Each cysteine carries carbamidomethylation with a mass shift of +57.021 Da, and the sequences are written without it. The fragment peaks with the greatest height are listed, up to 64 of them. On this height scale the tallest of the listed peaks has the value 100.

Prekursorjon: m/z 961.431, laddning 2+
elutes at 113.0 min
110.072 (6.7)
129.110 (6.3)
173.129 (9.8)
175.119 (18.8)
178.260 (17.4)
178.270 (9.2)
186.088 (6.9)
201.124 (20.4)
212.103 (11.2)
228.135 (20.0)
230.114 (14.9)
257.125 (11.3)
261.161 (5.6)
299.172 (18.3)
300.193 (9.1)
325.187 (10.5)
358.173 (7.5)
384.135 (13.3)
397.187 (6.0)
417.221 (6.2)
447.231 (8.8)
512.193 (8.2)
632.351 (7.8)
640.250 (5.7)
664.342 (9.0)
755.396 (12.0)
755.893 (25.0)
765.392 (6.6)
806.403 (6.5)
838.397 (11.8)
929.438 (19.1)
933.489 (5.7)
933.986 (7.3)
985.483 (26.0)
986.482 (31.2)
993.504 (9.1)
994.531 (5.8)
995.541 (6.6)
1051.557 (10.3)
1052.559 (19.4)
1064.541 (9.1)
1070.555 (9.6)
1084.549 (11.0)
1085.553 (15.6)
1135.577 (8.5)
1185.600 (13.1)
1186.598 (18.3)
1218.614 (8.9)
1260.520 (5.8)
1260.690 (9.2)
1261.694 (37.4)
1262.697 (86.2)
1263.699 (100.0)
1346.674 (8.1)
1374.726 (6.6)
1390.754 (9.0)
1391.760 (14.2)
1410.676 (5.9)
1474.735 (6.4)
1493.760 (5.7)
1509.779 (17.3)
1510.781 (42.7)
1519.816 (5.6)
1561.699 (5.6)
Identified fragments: 175.12 y1 | 664.34 y5 | 993.50 y8 | 1064.54 y9 | 1135.58 y10 | 1410.68 y12 | 838.40 y14++ | 384.14 b3 | 512.19 b4 | 640.25 b5 | 1218.61 y11-CH4SO | 1346.67 y12-CH4SO | 1474.74 y13-CH4SO | 806.40 y14-CH4SO++ | 929.44 precursor-CH4SO++ | 110.07 imm H
ID: DMHQQM(ox)AATLDQVFDR
Certainty: 90%
Lower-ranked matches: none found
PTMs: oxidation on M6
Formula: C79H124N24O28S2
Theoretical neutral mass: 1920.8458 Da
Intensity explained: 17%
Bonds covered: 9 of 15
From protein: Probable phosphoketolase (RHE_CH03442, Q2K4N7)
Protein's organism: Rhizobium etli
Likely also present: INAASANVTTAGAGGLPNLTVGGSHTVSGQR (3+, m/z 960.16): 228.14 b2 | 299.17 b3 | 447.23 y4 | 985.48 y10 | 1084.55 y11 | 1185.60 y12 | 1509.78 y15

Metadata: Biological source: Rhizobium etli CFN 42. Digest: trypsin. Instrument: LTQ; fragmentation: HCD.